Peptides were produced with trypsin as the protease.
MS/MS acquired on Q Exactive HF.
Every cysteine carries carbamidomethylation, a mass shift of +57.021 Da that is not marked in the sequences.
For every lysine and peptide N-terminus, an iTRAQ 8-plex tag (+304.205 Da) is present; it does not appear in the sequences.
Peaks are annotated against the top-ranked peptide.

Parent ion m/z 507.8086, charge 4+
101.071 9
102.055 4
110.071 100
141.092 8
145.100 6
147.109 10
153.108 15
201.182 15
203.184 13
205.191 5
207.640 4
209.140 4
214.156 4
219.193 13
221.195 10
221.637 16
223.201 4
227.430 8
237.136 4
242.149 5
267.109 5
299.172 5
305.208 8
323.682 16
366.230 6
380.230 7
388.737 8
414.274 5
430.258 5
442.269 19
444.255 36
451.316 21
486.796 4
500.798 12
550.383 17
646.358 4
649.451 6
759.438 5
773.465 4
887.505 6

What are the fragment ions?
451.32 y1, 550.38 y2, 649.45 y3, 442.27 b1, 221.64 b1^2, 646.36 b3, 323.68 b3^2, 759.44 b4, 380.23 b4^2, 887.51 b5, 444.26 b5^2, 500.80 b6^2, 414.27 a1, 209.14 internal-HV-CO, 214.16 internal-LQ-CO, 237.14 internal-HV, 242.15 internal-LQ, 267.11 internal-EH, 299.17 internal-GLQ, 101.07 imm Q, 102.06 imm E, 110.07 imm H, 305.21 tag ion

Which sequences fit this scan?
1) HFGLQILEHVVK (confidence 0.99)